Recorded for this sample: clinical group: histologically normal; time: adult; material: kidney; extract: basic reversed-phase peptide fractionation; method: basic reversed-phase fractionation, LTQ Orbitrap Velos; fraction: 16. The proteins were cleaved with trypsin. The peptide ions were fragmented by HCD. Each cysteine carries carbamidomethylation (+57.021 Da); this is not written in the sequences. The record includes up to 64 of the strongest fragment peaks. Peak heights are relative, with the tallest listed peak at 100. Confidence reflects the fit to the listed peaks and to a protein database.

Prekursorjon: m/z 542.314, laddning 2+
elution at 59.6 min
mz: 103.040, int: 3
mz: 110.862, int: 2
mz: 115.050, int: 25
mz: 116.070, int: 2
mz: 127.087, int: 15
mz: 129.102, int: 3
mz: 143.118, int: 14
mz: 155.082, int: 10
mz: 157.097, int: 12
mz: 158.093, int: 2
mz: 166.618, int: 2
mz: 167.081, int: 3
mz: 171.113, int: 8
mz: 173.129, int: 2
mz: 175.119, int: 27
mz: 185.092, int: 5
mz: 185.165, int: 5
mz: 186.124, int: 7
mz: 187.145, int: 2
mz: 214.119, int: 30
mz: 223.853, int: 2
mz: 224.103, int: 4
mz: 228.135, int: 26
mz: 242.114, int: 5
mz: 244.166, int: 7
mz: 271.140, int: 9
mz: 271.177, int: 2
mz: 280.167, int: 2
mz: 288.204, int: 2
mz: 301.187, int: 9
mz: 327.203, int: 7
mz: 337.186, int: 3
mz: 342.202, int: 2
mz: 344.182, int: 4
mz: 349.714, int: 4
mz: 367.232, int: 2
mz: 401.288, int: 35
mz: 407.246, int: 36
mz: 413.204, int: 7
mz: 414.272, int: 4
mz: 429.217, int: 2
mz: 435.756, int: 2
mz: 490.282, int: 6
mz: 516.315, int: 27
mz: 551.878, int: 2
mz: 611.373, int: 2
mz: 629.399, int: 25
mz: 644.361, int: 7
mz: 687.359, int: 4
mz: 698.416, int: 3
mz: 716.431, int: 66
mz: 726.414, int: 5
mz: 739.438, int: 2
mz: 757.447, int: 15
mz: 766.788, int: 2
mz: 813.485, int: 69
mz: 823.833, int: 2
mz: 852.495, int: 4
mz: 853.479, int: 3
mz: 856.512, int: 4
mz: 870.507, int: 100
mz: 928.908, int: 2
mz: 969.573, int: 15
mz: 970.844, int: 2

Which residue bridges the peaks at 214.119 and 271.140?
A gap of 57.021 fits glycine (G), residue mass 57.021.

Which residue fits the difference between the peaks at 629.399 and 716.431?
A difference of 87.032 is observed; it matches serine (S), residue mass 87.032.

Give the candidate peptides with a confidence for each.
(+43.01)-AVGPSLDLLR
Certainty: 0.99

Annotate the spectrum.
{"175.119": "y1", "288.204": "y2", "401.288": "y3", "516.315": "y4", "629.399": "y5", "716.431": "y6", "813.485": "y7", "407.246": "y7++", "870.507": "y8", "435.756": "y8++", "969.573": "y9", "115.050": "b1", "214.119": "b2", "271.140": "b3", "158.093": "y1-NH3", "271.177": "y2-NH3", "698.416": "y6-H2O", "349.714": "y6-H2O++", "852.495": "y8-H2O", "853.479": "y8-NH3", "186.124": "a2", "127.087": "int(GP-CO)", "129.102": "int(VG-CO)", "155.082": "int(GP)", "157.097": "int(VG)", "167.081": "int(PS-H2O)", "185.092": "int(PS)", "224.103": "int(GPS-H2O)", "242.114": "int(GPS)", "342.202": "int(LDL)", "413.204": "int(PSLD)"}

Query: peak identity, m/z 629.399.
The peak at m/z 629.399 is assigned to y5, which represents the last 5 residues (LDLLR), charge 1+.

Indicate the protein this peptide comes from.
Protein FAM151A (FAM151A, Q8WW52), residues 149 to 158.

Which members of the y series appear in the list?
y1, y2, y3, y4, y5, y6, y7, y8 and y9.

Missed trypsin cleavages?
It has none.